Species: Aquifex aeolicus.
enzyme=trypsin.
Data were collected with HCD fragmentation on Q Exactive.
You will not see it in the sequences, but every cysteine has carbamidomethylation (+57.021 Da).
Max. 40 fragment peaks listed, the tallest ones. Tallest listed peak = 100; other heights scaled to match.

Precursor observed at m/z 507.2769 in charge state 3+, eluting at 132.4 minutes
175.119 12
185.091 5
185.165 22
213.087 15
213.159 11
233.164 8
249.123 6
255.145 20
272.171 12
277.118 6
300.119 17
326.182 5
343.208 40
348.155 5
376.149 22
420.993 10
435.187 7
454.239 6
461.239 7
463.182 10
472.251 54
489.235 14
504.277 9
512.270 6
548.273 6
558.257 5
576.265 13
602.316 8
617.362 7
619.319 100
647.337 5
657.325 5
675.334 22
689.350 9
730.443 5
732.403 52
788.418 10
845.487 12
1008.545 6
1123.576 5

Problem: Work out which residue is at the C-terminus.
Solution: Arginine, R.

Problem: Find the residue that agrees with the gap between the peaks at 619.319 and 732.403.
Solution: Gap: 113.084 | Match: leucine or isoleucine (L/I) | Residue mass: 113.084

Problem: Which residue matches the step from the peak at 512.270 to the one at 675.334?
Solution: The interval measures 163.064 and matches tyrosine (Y), residue mass 163.063.

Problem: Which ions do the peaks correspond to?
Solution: y1 +R (175.12), y2 +P (272.17), y3 +A (343.21), y4 +E (472.25), y5 +F (619.32), y6 +L (732.40), y7 +L (845.49), y8 +Y (1008.55), y9 +D (1123.58), b2 +IV (213.16), b5 +SPD (512.27), b6 +Y (675.33), b7 +L (788.42), y2-NH3 (255.15), y3-NH3 (326.18), y4-H2O (454.24), b6-H2O (657.33), a2 (185.17), a6 (647.34), int SP (185.09), int PD (213.09), int FE-CO (249.12), int FE (277.12), int SPD (300.12), int FEA (348.16), int PDY (376.15), int LFEA (461.24), int SPDY (463.18), int PDYL (489.24), int PDYLL (602.32)

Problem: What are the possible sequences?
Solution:
1) IVSPDYLLFEAPR | 99%